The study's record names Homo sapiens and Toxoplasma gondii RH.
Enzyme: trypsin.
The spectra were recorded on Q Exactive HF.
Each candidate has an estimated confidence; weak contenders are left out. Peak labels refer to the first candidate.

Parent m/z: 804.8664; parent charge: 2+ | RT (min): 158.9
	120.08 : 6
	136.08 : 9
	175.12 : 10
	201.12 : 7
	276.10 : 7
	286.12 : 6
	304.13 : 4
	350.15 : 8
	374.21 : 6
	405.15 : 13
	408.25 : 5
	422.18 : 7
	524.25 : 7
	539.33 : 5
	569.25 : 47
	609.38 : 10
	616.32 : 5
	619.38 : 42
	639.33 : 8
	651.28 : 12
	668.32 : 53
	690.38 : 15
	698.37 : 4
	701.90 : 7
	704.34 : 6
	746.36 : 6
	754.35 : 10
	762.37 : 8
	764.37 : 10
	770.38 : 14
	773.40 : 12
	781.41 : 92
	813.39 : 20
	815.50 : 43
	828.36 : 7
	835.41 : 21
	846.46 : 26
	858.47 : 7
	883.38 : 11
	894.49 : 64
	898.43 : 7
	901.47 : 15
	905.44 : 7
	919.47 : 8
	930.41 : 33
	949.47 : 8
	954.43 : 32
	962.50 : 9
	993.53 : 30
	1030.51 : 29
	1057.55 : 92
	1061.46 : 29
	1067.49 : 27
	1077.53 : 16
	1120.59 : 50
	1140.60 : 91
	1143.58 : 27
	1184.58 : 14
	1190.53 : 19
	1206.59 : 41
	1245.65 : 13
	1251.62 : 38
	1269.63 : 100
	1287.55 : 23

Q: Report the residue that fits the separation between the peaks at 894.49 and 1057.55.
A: The step is 163.06; tyrosine (Y) has residue mass 163.06 and matches it.

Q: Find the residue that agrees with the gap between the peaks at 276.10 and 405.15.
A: Observed difference: 129.05. Matching residue: glutamate (E). Residue mass: 129.04.

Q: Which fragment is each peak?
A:
m/z 1269.63: y10-CH4SO
m/z 781.41: y6
m/z 1057.55: y8
m/z 1140.60: y9-CH4SO
m/z 894.49: y7
m/z 668.32: y5
m/z 569.25: y4
m/z 405.15: b3
m/z 764.37: y6-NH3
m/z 175.12: y1
m/z 136.08: immonium Y
m/z 276.10: b2
m/z 422.18: y3
m/z 120.08: immonium F

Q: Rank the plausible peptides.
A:
1. M(ox)QEM(ox)YLLVFC(cam)SR | very strong

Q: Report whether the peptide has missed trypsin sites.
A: No missed sites.